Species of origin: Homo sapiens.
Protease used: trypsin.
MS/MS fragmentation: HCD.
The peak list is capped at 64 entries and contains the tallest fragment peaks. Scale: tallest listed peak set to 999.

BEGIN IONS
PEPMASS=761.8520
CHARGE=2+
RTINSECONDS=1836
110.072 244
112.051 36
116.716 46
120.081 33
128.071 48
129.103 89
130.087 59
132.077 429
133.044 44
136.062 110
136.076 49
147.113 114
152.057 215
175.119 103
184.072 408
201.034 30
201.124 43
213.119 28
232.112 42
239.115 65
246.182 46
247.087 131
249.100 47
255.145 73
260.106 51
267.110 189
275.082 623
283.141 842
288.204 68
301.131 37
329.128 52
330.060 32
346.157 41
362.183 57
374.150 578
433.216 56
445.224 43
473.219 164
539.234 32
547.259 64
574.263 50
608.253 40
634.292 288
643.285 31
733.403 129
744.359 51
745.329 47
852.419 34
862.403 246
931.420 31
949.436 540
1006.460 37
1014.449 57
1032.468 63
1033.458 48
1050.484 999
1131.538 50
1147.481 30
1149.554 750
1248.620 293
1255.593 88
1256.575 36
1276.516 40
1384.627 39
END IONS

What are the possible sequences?
[Carbamidomethyl]-GC[Carbamidomethyl]VVTSVESNSNGR
Match probability: 0.90

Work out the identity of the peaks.
175.119 y1
433.216 y4
547.259 y5
634.292 y6
862.403 y8
949.436 y9
1050.484 y10
1149.554 y11
1248.620 y12
275.082 b2
374.150 b3
473.219 b4
574.263 b5
745.329 y7-H2O
931.420 y9-H2O
1032.468 y10-H2O
1033.458 y10-NH3
1131.538 y11-H2O
643.285 b6-H2O
247.087 a2
346.157 a3
445.224 a4
201.124 VT internal
232.112 C[Carbamidomethyl]V-CO internal
260.106 C[Carbamidomethyl]V internal
133.044 immonium C(cam)

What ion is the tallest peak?
The signal at m/z 1050.484 corresponds to y10, namely the last 10 residues (TSVESNSNGR), charge 1+.

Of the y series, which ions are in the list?
y1, y4, y5, y6, y8, y9, y10, y11 and y12.

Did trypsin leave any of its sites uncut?
No missed sites.